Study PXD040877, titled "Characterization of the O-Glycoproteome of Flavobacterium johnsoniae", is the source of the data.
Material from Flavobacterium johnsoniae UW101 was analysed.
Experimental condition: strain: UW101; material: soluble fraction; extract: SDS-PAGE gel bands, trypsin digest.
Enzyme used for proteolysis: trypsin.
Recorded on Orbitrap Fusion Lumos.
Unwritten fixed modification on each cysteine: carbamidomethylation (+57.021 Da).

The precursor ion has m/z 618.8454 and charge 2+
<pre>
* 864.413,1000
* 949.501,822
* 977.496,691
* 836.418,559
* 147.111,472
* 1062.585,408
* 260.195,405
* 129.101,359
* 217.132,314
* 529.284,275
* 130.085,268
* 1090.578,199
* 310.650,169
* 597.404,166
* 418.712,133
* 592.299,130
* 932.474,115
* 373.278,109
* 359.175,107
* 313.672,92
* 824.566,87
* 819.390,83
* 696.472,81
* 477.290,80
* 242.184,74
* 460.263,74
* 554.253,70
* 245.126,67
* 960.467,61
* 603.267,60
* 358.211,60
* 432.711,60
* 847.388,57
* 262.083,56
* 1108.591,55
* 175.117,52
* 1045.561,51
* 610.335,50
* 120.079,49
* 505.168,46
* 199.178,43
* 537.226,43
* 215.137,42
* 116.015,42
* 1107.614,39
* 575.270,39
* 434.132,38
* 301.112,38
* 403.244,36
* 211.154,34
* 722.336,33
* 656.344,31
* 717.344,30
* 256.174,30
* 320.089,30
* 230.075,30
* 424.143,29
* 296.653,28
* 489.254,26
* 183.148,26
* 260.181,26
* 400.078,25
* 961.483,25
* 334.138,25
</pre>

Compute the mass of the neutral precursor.
1235.676 Da; that is (m/z − 1.00728) times 2.

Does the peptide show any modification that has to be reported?
No reportable modification.

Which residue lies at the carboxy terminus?
K, lysine.

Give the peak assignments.
y1 (147.111), y2 (260.195), y3 (373.278), b2 (256.174), b3 (403.244), b4 (460.263), b5(2+) (310.650), b6 (717.344), b6(2+) (359.175), b7 (864.413), b7(2+) (432.711), b8 (977.496), b8(2+) (489.254), b9 (1090.578), y1-H2O (129.101), y1-NH3 (130.085), y2-H2O (242.184), b5-NH3 (603.267), b7-NH3 (847.388), b8-NH3 (960.467), a7 (836.418), a8 (949.501), a9 (1062.585), precursor-NH3(2+) (610.335), int PF-CO (217.132), int PF (245.126), int PFL (358.211), immonium F (120.079)

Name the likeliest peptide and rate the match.
1) RVFGCPFLLK (prob. 0.99)

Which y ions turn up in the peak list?
y1, y2 and y3.

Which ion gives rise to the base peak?
m/z 864.413 is due to b7, that is, the first 7 residues (RVFGCPF), charge 1+.

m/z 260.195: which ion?
It is y2 at m/z 260.195: the last 2 residues (LK), charge 1+.

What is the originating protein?
alanine dehydrogenase (Fjoh_2909, A5FFU7), residues 91 to 100.